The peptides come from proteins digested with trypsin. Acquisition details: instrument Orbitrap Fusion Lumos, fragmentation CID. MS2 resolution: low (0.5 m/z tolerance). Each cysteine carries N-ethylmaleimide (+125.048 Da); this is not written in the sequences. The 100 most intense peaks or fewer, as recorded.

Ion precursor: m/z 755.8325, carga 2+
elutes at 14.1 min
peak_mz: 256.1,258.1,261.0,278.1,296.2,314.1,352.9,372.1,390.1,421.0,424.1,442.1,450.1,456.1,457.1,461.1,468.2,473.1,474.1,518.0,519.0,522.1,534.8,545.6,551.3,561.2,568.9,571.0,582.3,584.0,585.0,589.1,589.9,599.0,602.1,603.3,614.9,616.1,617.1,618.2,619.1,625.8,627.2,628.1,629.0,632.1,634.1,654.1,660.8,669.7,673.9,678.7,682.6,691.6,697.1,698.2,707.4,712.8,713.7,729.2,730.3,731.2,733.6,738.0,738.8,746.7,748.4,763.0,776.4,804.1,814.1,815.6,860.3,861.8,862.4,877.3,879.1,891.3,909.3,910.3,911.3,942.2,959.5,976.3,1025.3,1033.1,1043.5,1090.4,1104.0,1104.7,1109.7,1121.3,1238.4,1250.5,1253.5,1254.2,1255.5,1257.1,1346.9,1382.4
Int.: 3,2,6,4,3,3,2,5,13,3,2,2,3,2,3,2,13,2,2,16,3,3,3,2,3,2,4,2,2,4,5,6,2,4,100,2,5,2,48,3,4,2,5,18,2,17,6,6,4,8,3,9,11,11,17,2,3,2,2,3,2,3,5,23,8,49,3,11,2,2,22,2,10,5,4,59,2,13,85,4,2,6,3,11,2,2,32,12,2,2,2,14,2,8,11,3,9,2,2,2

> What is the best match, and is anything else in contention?
QEYNVNMNGANEK (confidence 0.98)

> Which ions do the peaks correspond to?
y(3)-H2O at 372.1 | y(3) at 390.1 | b(3) at 421.0 | b(4)-NH3 or y(5) at 518.0 | b(5)-NH3 at 617.1 | b(5)-NH3 13C at 618.2 | y(11)^2 at 627.2 | y(6) at 632.1 | b(5) at 634.1 | y(12)^2 at 691.6 | b(6)-NH3 at 731.2 | parent-H2O^2 at 746.7 | y(8)-NH3 at 860.3 | y(8) at 877.3 | b(7) at 879.1 | y(9) at 976.3 | y(10) at 1090.4 | b(10) at 1121.3 | y(11) at 1253.5

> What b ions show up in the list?
b3, b5, b7 and b10.

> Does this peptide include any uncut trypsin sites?
No, none.